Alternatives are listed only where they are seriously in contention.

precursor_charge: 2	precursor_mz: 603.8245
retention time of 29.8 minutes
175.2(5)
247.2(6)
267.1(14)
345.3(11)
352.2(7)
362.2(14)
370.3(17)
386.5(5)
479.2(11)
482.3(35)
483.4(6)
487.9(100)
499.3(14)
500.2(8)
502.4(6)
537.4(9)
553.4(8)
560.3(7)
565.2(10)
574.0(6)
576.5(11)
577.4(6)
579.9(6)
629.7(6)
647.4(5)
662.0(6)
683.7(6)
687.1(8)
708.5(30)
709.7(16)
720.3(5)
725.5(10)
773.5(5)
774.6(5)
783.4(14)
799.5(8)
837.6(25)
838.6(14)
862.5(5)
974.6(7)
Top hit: TMHELIHGLR
Est. probability: 99%
Modifications: none; Elemental formula: C52H87N17O14S; Theoretical neutral mass: 1205.6339 Da; Explained intensity: 63%; Source protein: Profilin (PFN3, K4IWU4); Location: 124-133; Precursor neutral mass: 1205.634 Da; Order not fixed by the main ion series: G8-L9
Peaks accounted for:
175.2(5) [y(1)]
247.2(6) [none]
267.1(14) [none]
345.3(11) [y(3)]
352.2(7) [b(3)-H2O]
362.2(14) [none]
370.3(17) [b(3)]
386.5(5) [none]
479.2(11) [none]
482.3(35) [y(4)]
483.4(6) [y(4) M+1]
487.9(100) [y(8)²⁺]
499.3(14) [b(4)]
500.2(8) [none]
502.4(6) [none]
537.4(9) [none]
553.4(8) [y(9)²⁺]
560.3(7) [none]
565.2(10) [none]
574.0(6) [none]
576.5(11) [none]
577.4(6) [none]
579.9(6) [none]
629.7(6) [none]
647.4(5) [none]
662.0(6) [none]
683.7(6) [none]
687.1(8) [none]
708.5(30) [y(6)]
709.7(16) [y(6) M+1]
720.3(5) [none]
725.5(10) [b(6)]
773.5(5) [none]
774.6(5) [none]
783.4(14) [none]
799.5(8) [none]
837.6(25) [y(7)]
838.6(14) [y(7) M+1]
862.5(5) [b(7)]
974.6(7) [y(8)]

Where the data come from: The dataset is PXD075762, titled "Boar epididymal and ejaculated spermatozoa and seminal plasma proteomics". The specimen is from Sus scrofa domesticus. The study characterises the proteomes of boar epididymal spermatozoa, ejaculated spermatozoa and seminal plasma to identify seminal plasma proteins bound to ejaculated sperm. Pooled samples from several boars were separated by SDS-PAGE into 20 gel bands each, and each band was analysed by nanoLC-MS/MS, in technical triplicate for the sperm samples. SDS protein extraction, SDS-PAGE (4-20%) cut into 20 bands, in-gel digestion, C18 zip-tip cleanup; nanoLC (PepMap C18 50 cm, 90 min gradient) on LTQ Orbitrap Velos, positive DDA top-20 CID. Cleavage enzyme: trypsin. Instrument: LTQ Orbitrap Velos; fragmentation: CID. Fragment tolerance: 0.5 m/z.